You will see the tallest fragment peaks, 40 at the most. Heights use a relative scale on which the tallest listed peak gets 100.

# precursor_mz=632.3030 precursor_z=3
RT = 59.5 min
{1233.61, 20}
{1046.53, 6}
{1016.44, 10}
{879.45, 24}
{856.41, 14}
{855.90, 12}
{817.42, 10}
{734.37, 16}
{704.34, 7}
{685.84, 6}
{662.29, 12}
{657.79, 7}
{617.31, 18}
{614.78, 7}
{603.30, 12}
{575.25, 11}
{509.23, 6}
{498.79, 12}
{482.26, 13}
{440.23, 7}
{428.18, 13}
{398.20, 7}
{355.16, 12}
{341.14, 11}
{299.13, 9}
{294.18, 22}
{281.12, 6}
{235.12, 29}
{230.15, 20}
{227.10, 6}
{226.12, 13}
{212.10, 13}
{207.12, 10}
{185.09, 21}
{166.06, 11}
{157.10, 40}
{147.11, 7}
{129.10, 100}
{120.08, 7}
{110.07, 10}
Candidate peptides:
1) SPNEPHPQEPSNVSTKF - 0.99
PTMs: none; Molecular formula: C82H123N23O29; Calculated monoisotopic mass: 1893.8857 Da; Matched intensity: 68%; Cleavages seen: 9 of 16; Precursor neutral mass: 1893.887 Da
What each peak is: y2 294.18, y4 482.26, y8 879.45, y8²⁺ 440.23, y11 1233.61, y11²⁺ 617.31, y12²⁺ 685.84, y13²⁺ 734.37, y15²⁺ 855.90, b2 185.09, b3 299.13, b4 428.18, b6 662.29, b9 1016.44, b12²⁺ 657.79, b3-H2O 281.12, b16-H2O²⁺ 856.41, a2 157.10, int. PH-CO 207.12, int. PN 212.10, int. PQ 226.12, int. EP 227.10, int. TK 230.15, int. PH 235.12, int. PNE 341.14, int. PQE 355.16, int. PSNV 398.20, imm H 110.07, imm F 120.08

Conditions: organism=Mus musculus. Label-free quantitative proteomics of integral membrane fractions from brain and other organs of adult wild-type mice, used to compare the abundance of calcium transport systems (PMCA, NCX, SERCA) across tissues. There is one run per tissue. Sample conditions: genotype: wild type; material: kidney; extract: integral membrane fraction (carbonate-extracted); time: adult. Proteins were proteolysed with trypsin.